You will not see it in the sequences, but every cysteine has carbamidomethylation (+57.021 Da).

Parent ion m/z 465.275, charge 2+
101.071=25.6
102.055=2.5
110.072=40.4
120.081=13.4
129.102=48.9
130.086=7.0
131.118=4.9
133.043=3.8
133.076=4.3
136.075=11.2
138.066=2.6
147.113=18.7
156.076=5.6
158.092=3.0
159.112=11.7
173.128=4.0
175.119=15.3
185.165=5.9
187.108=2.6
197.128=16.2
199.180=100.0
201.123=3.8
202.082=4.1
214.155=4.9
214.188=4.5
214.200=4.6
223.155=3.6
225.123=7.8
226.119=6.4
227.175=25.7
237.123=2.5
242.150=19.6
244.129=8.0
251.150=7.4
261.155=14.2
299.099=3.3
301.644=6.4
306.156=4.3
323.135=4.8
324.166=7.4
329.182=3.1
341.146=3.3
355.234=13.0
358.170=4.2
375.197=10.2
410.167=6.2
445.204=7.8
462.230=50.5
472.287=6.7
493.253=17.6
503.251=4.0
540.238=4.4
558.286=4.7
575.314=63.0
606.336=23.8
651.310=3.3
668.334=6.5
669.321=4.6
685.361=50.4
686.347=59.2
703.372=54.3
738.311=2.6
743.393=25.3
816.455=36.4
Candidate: ILQLSNNK
ID confidence: 99%
Mods: none; Elemental formula: C40H72N12O13; Calculated monoisotopic mass: 928.5342 Da; Backbone bonds with an ion: 7 of 7; Observed mass: 928.535 Da; Peptide ends: one end was not made by the enzyme; Residues whose order the peaks leave open: none
Annotation: Q immonium = 101.071, y1-18 = 129.102, y1-17 = 130.086, y1 = 147.113, int(LS-28) = 173.128, a2 = 199.180, int(LS) = 201.123, int(SN) = 202.082, int(LQ-28) = 214.155, b2 = 227.175, int(LQ) = 242.150, y2-17 = 244.129, y2 = 261.155, int(QLS) = 329.182, b3 = 355.234, y3-17 = 358.170, y3 = 375.197, y4-17 = 445.204, y4 = 462.230, y5-17 = 558.286, y5 = 575.314, y6-18 = 685.361, y6-17 = 686.347, y6 = 703.372, y7 = 816.455

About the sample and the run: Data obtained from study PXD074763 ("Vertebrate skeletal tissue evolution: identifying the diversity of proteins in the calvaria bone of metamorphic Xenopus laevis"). The sample is from Xenopus laevis. Sample details: material: calvaria bone (frontoparietal); time: stage NF60 (metamorphic tadpole). The proteins underwent trypsin digestion. The peptides were measured on Q Exactive HF-X. Fragments with a clear isotope pattern were recalculated as singly charged ions.